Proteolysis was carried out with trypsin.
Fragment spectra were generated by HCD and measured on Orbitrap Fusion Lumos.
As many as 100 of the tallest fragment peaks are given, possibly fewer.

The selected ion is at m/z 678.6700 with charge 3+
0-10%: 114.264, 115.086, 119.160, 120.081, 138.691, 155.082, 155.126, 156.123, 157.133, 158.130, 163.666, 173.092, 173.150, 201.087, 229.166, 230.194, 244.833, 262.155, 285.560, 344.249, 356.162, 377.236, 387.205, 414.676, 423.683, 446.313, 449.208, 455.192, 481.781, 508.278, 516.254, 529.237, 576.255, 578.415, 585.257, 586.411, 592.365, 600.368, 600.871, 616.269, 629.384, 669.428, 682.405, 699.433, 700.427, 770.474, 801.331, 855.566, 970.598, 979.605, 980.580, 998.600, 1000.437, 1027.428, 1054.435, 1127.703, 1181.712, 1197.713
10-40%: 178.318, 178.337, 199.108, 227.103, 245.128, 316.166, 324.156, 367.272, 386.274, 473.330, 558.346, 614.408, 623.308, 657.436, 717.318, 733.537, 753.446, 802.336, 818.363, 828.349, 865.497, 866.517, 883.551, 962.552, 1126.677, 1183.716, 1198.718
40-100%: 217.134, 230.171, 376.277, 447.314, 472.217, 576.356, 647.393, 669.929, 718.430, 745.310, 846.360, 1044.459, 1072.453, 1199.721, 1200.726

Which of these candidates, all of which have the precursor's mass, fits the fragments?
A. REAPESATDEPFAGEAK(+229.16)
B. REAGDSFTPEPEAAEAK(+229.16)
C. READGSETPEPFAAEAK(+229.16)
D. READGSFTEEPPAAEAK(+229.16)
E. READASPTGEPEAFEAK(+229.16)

READGSETPEPFAAEAK(+229.16), labeled C. Matching the b and y ions to the spectrum gives 3 for A, 7 for B, 16 for C, 8 for D and 4 for E.

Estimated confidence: 99%
Assigned peaks:
120.08 immonium F
173.09 int EA-CO
199.11 int TP
201.09 int EA
217.13 int PF-CO
227.10 int PE
230.17 tag ion
245.13 int PF
316.17 int PFA
324.16 int PEP
376.28 y1+
387.21 int PFAA
414.68 b8-H2O++
423.68 b8++
447.31 y2+
455.19 b4-NH3+
472.22 b4+
481.78 y7++
529.24 b5+
558.35 y3-H2O+
576.26 b11-H2O++
576.36 y3+
585.26 b11++
616.27 b6+
629.38 y4-H2O+
647.39 y4+
700.43 y5-H2O+
717.32 a7+
718.43 y5+
745.31 b7+
818.36 a8+
828.35 b8-H2O+
846.36 b8+
865.50 y6+
962.55 y7+
1044.46 a10+
1072.45 b10+